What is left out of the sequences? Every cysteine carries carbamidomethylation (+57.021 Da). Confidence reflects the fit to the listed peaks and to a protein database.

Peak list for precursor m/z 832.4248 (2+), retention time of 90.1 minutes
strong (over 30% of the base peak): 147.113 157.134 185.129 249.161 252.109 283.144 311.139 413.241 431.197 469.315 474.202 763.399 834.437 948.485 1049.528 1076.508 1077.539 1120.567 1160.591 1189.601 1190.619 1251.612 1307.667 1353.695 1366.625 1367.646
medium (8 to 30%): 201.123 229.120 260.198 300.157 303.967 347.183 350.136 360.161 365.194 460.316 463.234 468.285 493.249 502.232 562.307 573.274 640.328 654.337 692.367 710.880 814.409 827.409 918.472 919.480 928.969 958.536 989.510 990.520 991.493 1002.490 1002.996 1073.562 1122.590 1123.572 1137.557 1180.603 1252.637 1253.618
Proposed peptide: none found
Neutral mass: 1662.835 Da

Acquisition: The sample derives from Bos taurus. Experimental condition: material: testes parenchyma. Digestion protease: trypsin. Instrument: Q Exactive (fragmentation by HCD).